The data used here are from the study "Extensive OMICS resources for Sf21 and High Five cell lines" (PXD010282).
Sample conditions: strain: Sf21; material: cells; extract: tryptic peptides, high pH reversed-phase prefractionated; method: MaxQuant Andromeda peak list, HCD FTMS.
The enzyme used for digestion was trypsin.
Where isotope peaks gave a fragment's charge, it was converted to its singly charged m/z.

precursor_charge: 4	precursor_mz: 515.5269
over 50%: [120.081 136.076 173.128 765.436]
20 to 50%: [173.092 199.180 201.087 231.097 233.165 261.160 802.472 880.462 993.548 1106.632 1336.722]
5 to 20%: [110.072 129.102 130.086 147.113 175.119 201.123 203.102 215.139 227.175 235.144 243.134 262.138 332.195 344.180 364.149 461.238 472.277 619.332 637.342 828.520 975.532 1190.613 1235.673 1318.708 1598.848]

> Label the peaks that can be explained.
y1+	147.11
y2+	262.14
y4+	472.28
y6+	765.44
y7+	880.46
y8+	993.55
y9+	1106.63
y10+	1235.67
y11+	1336.72
y13+	1598.85
b2+	261.16
b3+	332.20
b4+	461.24
y1-H2O+	129.10
y1-NH3+	130.09
y8-H2O+	975.53
y11-H2O+	1318.71
a2+	233.17
int(AE-CO)	173.09
int(VT-CO)	173.13
int(II-CO)	199.18
int(AE)	201.09
int(VT)	201.12
int(TE-CO)	203.10
int(EI-CO)	215.14
int(II)	227.18
int(TE)	231.10
int(EI)	243.13
int(TEI)	344.18
int(AEY)	364.15
immonium H	110.07
immonium F	120.08
immonium Y	136.08

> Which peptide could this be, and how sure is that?
FLAEYVTEIIDHRPIDK [0.99]

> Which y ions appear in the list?
y1, y2, y4, y6, y7, y8, y9, y10, y11 and y13.

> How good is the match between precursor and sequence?
We calculate m/z 515.5269, so the error is 0.0 ppm.

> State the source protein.
Exopolyphosphatase PRUNE1-like isoform X1 (LOC126911816, A0A9R0E040, Spodoptera frugiperda), residues 136 to 152; it is shared, with other genes numbering 2.